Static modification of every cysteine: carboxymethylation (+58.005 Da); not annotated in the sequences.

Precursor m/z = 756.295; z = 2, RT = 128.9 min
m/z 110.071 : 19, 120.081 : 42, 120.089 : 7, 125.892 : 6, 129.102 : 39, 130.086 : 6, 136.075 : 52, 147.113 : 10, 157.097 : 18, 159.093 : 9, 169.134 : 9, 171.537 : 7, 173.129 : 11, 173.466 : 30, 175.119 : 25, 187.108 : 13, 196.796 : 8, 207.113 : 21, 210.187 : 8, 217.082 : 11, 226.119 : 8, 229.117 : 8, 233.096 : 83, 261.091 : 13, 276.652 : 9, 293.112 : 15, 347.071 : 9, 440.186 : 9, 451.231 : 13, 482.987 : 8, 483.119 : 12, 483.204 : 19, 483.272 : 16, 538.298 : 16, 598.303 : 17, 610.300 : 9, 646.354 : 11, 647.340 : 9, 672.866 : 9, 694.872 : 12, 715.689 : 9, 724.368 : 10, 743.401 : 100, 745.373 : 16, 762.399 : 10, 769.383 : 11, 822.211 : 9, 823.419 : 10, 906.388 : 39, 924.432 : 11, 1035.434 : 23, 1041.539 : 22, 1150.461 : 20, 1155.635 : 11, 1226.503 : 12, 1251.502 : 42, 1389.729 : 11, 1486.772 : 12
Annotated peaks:
120.081 → F immonium
175.119 → y1
233.096 → a2
261.091 → b2
451.231 → y3
598.303 → y4
745.373 → y5
906.388 → y6
1035.434 → y7
1150.461 → y8
1251.502 → y9
Top hit: CVTDECFFFER (confidence 99%)
Modifications: only the fixed ones | Chemical formula: C66H90N14O23S2 | Bond coverage: 8 of 10 | Taxon: Homo sapiens | Observed mass: 1510.575 Da | Residues whose order the peaks leave open: C1-V2, F9-E10

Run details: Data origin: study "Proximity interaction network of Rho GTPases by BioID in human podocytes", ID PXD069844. Sample source (organism): Homo sapiens. Conditions of this sample: material: immortalized podocytes, streptavidin pulldown; treatment: BioID bait Rac1; genotype: nucleotide-free mutant. Digestion of the proteins employed trypsin. Spectrometer: Orbitrap Fusion.